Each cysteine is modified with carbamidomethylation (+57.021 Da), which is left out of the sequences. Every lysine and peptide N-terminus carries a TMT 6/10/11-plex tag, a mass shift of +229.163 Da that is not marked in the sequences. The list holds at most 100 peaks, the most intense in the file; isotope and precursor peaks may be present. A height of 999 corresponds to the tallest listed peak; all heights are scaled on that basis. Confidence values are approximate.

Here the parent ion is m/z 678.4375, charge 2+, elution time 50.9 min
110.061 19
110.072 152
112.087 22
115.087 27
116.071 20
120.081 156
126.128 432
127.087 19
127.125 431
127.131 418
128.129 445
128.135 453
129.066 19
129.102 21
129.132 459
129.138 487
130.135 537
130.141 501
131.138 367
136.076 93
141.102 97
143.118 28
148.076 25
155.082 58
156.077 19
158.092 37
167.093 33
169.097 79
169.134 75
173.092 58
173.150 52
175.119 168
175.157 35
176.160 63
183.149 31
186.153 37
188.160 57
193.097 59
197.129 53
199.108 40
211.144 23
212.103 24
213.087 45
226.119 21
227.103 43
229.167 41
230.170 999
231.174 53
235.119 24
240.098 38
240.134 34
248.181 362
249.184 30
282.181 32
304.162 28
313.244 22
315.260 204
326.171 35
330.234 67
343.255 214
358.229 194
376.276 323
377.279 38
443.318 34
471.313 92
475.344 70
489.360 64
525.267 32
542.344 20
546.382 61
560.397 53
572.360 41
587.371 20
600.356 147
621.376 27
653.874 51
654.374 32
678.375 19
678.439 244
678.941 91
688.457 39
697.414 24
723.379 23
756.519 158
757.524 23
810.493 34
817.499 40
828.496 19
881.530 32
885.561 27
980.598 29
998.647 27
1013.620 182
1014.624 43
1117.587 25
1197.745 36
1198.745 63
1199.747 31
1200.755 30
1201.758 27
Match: QLEPLAVK
Conf.: very high, 99%
Alternative assignments: none
Mods: only the fixed ones
Share of listed intensity explained: 66%
Cleavages seen: 7 of 7
Neutral mass: 1354.860 Da
Residues the ladder does not order: none
Peak assignments:
- 126.128: reporter
- 127.125: reporter
- 127.131: reporter
- 128.129: reporter
- 128.135: reporter
- 129.132: reporter
- 129.138: reporter
- 130.135: reporter
- 130.141: reporter
- 131.138: reporter
- 230.170: intact tag
- 231.174: intact tag isotope
- 282.181: int. PLA
- 330.234: y4++
- 358.229: b1
- 376.276: y1
- 377.279: y1 isotope
- 443.318: a2
- 471.313: b2
- 475.344: y2
- 546.382: y3
- 572.360: a3
- 600.356: b3
- 678.439: prec++
- 678.941: prec++ isotope
- 697.414: b4
- 756.519: y5
- 757.524: y5 isotope
- 810.493: b5
- 881.530: b6
- 885.561: y6
- 980.598: b7
- 998.647: y7
Looks chimeric with: IPVEQAIK/2 at m/z 678.44, with y2 489.360, y3 560.397, y4 688.457, y5 817.499, y7 1013.620

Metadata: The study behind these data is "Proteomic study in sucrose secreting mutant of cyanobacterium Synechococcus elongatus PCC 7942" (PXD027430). The sample was taken from Synechococcus elongatus PCC 7942 = FACHB-805. Experimental condition: strain: PCC 7942. The proteins had been digested by trypsin. Instrument of acquisition: Q Exactive HF.